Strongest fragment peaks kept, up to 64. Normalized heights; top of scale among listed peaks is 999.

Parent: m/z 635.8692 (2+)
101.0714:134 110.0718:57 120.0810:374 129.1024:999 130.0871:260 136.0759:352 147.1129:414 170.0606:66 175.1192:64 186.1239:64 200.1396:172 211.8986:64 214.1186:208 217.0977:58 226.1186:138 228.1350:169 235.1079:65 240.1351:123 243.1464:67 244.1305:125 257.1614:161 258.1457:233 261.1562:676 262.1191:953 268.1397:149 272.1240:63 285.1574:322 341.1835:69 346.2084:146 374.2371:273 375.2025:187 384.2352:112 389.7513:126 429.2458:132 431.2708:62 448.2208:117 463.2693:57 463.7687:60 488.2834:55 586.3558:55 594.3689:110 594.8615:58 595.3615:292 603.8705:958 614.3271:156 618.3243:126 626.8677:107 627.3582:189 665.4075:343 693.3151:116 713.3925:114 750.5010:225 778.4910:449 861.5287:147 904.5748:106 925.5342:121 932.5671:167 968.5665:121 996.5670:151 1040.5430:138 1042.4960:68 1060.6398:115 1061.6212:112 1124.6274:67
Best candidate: QRVPLAIM(+15.99)AQK (prob. 0.99)
Chemical formula: C55H99N17O15S | Monoisotopic mass: 1269.7227 Da | Precursor mass error: +0.9 ppm | Bond coverage: 7 of 10 | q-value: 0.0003 | From protein: Aldehyde-alcohol dehydrogenase (adhE1, Q184F6) | Measured neutral mass: 1269.724 Da | Order taken from the database: Q1-V3, P4-L5
Fragment annotation: 101.0714 (a1) | 129.1024 (y1-18) | 130.0871 (y1-17) | 147.1129 (y1) | 257.1614 (y2-18) | 258.1457 (y2-17) | 268.1397 (b2-17) | 346.2084 (y3) | 384.2352 (b3) | 389.7513 (b7(2+)) | 429.2458 (y4-64) | 463.2693 (b8(2+)) | 463.7687 (b8(2+) 13C) | 594.3689 (b5) | 603.8705 (precursor-64(2+)) | 626.8677 (precursor-18(2+)) | 627.3582 (precursor-17(2+)) | 665.4075 (b6) | 750.5010 (a7) | 778.4910 (b7) | 861.5287 (b8-64) | 925.5342 (b8) | 932.5671 (b9-64) | 968.5665 (a9) | 996.5670 (b9) | 1124.6274 (b10)

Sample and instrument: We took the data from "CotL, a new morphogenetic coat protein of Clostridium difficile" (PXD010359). Sampled organism(s): Clostridioides difficile 630. Conditions of this sample: strain: 630; material: spores; extract: total spore proteins, urea 8 M. The proteins were cleaved with trypsin. Instrument: Q Exactive HF (fragmentation by HCD).